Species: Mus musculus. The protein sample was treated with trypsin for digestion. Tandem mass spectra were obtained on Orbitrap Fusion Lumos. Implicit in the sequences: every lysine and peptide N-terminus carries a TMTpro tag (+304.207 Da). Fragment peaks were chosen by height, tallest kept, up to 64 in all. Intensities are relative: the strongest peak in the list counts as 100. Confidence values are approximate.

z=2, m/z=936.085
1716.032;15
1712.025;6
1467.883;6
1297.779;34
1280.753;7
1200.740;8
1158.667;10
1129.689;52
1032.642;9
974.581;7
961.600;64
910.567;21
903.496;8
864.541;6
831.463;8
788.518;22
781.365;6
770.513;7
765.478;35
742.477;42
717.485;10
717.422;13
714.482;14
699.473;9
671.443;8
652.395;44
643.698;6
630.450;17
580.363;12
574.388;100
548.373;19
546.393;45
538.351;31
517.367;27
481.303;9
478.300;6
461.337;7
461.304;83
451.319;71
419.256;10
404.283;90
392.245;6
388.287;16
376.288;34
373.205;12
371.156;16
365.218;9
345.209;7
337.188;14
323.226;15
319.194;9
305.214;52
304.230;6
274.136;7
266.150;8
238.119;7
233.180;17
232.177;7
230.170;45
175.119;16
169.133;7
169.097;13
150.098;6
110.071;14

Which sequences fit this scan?
- VGLPAPAPVINSK: 99%

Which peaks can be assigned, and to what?
169.097 -> int PA; 266.150 -> int PAP; 305.214 -> tag ion; 337.188 -> int PAPA; 365.218 -> int PAPV; 376.288 -> a1; 404.283 -> b1; 451.319 -> y1; 461.304 -> b2; 478.300 -> int PAPVI; 481.303 -> y6++; 538.351 -> y2; 546.393 -> a3; 574.388 -> b3; 652.395 -> y3; 671.443 -> b4; 714.482 -> a5; 742.477 -> b5; 765.478 -> y4; 864.541 -> y5; 910.567 -> b7; 961.600 -> y6; 1032.642 -> y7; 1129.689 -> y8; 1280.753 -> y10-NH3; 1297.779 -> y10; 1467.883 -> y12

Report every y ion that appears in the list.
y1, y2, y3, y4, y5, y6, y7, y8, y10 and y12.

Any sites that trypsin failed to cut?
No site was missed.